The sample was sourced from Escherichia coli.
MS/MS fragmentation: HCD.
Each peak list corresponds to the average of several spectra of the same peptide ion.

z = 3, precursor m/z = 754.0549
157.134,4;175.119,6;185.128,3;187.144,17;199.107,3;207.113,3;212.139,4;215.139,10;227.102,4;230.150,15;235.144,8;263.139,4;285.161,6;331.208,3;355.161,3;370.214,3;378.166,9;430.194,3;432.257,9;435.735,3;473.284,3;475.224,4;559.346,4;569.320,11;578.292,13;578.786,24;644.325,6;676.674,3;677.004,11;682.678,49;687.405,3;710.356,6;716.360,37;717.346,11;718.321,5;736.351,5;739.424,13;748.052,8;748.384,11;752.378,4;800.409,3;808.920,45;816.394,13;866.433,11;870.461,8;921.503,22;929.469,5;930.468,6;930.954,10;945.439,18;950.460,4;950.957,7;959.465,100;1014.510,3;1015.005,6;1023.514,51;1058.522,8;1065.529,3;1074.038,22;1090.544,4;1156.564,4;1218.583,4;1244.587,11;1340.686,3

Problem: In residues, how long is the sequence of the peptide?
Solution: It contains 20 residues.

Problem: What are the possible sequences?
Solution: ITKGEDLREQGYMGLHTVGR - 99%

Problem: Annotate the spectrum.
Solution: 959.465 -> y17^2+ | 1023.514 -> y18^2+ | 682.678 -> y18^3+ | 808.920 -> y14^2+ | 716.360 -> y19^3+ | 1074.038 -> y19^2+ | 187.144 -> a2 | 230.150 -> int. TK | 739.424 -> y7 | 748.384 -> prec-NH3^3+ | 866.433 -> y15^2+ | 569.320 -> y5 | 215.139 -> b2 | 930.954 -> y16^2+ | 432.257 -> y4 | 870.461 -> y8 | 748.052 -> prec-H2O^3+ | 950.957 -> y17-NH3^2+ | 644.325 -> b6 | 175.119 -> y1 | 285.161 -> y5^2+ | 1015.005 -> b18^2+ | 1090.544 -> y10 | 950.460 -> y17-H2O^2+ | 752.378 -> y13^2+ | 212.139 -> int. TK-H2O | 1065.529 -> y19-NH3^2+ | 430.194 -> int. KGED | 435.735 -> y8^2+ | 370.214 -> y7^2+ | 1014.510 -> y18-H2O^2+ | 331.208 -> y3 | 800.409 -> y14-NH3^2+